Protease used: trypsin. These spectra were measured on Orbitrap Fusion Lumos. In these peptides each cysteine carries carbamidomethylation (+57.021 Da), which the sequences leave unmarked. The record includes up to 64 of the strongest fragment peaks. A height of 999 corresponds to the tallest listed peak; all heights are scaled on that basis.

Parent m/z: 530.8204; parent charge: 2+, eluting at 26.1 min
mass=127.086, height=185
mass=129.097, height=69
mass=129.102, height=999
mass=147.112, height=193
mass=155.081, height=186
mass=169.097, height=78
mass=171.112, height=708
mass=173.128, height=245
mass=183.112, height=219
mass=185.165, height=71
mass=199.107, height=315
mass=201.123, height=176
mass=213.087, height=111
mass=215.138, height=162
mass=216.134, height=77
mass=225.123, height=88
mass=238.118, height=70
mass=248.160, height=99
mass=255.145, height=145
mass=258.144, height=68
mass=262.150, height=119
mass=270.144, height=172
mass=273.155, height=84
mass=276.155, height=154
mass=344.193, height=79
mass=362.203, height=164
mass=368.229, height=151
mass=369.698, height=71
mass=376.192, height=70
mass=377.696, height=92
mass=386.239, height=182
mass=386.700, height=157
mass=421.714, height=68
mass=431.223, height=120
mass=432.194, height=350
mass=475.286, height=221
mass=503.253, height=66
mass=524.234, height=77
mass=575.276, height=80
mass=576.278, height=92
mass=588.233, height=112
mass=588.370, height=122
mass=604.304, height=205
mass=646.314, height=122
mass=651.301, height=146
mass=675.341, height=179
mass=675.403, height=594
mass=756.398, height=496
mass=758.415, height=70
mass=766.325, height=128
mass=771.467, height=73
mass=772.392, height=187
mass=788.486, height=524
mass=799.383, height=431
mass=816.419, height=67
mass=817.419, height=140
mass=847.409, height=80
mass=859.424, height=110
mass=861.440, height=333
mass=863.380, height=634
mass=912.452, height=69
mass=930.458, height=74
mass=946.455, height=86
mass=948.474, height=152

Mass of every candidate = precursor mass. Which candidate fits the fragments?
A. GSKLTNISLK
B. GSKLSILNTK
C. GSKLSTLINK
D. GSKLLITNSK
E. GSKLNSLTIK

Option B: GSKLSILNTK.

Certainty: secure
Annotated peaks: 129.102 -> y1-H2O, 147.112 -> y1, 248.160 -> y2, 255.145 -> b3-H2O, 273.155 -> b3, 344.193 -> y3-H2O, 362.203 -> y3, 368.229 -> b4-H2O, 386.239 -> b4, 475.286 -> y4, 588.370 -> y5, 675.403 -> y6, 788.486 -> y7